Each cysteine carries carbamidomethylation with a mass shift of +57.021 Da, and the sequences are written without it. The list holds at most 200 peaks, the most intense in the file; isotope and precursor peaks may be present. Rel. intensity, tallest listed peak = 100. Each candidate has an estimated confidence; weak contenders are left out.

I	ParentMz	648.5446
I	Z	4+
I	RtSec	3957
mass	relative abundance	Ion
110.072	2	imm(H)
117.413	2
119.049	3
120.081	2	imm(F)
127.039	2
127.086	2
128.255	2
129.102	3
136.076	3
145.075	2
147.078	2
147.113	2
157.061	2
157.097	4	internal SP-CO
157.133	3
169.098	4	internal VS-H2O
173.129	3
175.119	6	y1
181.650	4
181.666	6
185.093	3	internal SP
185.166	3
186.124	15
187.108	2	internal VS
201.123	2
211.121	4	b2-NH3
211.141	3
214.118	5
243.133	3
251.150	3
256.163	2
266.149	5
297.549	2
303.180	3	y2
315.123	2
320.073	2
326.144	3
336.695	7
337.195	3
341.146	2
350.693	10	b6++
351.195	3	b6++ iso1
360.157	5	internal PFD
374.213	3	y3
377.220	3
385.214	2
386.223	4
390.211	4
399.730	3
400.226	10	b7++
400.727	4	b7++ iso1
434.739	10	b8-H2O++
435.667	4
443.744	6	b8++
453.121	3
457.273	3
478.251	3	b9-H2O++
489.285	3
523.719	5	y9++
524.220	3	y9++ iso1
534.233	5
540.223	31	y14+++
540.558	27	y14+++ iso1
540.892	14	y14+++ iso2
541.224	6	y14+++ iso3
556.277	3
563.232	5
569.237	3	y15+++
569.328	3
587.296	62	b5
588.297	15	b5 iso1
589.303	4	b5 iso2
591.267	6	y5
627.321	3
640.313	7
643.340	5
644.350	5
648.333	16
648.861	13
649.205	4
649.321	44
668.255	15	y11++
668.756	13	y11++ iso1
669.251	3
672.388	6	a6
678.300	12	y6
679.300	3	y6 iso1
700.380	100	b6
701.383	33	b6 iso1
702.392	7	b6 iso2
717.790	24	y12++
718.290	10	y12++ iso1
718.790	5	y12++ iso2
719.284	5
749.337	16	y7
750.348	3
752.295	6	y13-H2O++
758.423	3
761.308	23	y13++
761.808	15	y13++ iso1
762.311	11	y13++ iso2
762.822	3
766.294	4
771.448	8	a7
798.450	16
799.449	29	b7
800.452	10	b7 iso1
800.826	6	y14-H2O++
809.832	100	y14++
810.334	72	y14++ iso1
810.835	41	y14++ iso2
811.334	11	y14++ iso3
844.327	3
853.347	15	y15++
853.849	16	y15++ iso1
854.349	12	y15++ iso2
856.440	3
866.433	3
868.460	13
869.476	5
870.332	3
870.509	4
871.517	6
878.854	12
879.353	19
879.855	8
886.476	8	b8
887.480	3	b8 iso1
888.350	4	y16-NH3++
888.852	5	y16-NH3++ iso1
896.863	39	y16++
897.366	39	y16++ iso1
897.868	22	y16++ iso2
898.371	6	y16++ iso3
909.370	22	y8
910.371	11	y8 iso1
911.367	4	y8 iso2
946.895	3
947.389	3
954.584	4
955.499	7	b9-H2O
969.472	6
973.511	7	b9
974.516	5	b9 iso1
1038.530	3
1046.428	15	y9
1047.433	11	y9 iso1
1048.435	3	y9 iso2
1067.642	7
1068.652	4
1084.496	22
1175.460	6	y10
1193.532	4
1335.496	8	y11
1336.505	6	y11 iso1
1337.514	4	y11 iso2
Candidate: ARPFDLVSSPSVCEHCASGCAQR
Confidence: near certain, 99%
PTMs: only the fixed ones
Formula: C105H167N35O36S3
Calculated mass: 2590.1475 Da
Explained intensity: 73%
Bond coverage: 17 of 22
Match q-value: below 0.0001
Order not shown by the fragments: A1-D5, G19-C20

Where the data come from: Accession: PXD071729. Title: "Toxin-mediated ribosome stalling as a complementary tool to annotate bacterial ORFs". The analysed material came from Mycobacterium tuberculosis H37Rv. Peptides were generated by digestion with trypsin. Measurements were performed with Orbitrap Eclipse as the instrument.